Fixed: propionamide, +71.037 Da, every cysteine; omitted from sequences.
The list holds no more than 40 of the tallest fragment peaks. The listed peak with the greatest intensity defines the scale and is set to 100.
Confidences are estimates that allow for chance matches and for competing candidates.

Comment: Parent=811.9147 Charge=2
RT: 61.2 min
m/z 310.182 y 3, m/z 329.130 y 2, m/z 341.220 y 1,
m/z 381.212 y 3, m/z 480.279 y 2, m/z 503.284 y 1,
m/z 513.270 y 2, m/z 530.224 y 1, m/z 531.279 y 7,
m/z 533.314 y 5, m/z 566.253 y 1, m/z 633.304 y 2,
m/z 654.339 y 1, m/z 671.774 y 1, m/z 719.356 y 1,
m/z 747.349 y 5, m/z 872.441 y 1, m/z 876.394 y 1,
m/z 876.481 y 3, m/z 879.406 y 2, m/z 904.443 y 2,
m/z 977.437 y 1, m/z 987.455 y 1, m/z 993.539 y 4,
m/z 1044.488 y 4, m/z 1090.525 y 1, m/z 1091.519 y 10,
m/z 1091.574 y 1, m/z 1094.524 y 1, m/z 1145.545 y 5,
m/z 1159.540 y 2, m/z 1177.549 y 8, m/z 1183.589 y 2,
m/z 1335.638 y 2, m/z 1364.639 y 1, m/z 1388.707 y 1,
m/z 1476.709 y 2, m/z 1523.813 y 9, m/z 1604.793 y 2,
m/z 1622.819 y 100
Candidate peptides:
#1 FNRDVDETISWIK (90%)
PTMs: none; Intensity explained: 63%; Bond coverage: 6 of 12; Protein: Spectrin alpha chain, non-erythrocytic 1 (SPTAN1, Q13813); Measured neutral mass: 1621.815 Da
Identified fragments:
533.31 → y4
876.48 → y7
747.35 → b6
876.39 → b7
977.44 → b8
1090.53 → b9
1177.55 → b10
1476.71 → b12
1159.54 → b10-H2O
719.36 → a6
1622.82 → precursor

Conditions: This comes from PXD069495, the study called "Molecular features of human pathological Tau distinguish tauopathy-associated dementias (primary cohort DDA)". The origin of the sample is Homo sapiens. The sample: material: cerebral cortex; clinical group: Alzheimer disease; extract: sarkosyl-insoluble fraction. Proteins were cut into peptides with trypsin. Spectrometer: timsTOF Pro.